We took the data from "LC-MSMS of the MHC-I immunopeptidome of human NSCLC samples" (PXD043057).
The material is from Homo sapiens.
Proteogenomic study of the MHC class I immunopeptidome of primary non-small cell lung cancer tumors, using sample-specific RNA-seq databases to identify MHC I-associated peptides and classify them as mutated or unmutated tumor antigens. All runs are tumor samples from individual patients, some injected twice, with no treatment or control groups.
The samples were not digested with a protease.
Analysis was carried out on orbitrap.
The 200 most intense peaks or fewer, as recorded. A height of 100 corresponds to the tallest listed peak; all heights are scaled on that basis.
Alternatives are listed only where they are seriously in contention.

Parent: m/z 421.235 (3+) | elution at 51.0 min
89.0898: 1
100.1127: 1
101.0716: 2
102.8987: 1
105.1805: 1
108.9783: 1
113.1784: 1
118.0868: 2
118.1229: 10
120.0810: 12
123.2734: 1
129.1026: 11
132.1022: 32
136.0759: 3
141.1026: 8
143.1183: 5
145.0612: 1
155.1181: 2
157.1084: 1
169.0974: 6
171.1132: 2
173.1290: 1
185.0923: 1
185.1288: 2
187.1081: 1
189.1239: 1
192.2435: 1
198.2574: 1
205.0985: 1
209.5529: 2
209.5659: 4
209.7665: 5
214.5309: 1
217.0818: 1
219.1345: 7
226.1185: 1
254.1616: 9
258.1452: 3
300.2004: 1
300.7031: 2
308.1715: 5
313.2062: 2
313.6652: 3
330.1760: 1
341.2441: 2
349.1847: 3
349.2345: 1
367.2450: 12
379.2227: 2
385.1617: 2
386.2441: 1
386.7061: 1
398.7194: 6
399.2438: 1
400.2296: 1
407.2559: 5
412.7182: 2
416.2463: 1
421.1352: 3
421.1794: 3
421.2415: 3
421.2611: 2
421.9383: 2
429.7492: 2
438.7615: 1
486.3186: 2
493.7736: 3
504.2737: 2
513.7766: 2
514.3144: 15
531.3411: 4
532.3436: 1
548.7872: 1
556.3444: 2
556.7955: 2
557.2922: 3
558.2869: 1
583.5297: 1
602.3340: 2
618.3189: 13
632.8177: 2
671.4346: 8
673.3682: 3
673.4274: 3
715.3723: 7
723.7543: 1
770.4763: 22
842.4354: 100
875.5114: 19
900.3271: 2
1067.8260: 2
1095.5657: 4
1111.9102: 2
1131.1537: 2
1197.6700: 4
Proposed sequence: RPIFKDTQGSL
Conf.: high, 99%
Other contenders: none in contention
PTMs: none | Monoisotopic mass: 1260.6826 Da | Protein: Dedicator of cytokinesis protein 11 (DOCK11, Q5JSL3) | Neutral mass: 1260.683 Da | Residues whose order the peaks leave open: R1-P2, K5-D6
Ion assignments:
mz,ion
101.0716,Imm-Q
120.0810,Imm-F
132.1022,y_1
219.1345,y_2
254.1616,b_2
258.1452,y_3-18
349.2345,b_3-18
367.2450,b_3
379.2227,b_6(2+)
429.7492,b_7(2+)
486.3186,a_4
493.7736,b_8(2+)
513.7766,b_9-17(2+)
514.3144,b_4
556.7955,b_10-18(2+)
557.2922,b_10-17(2+)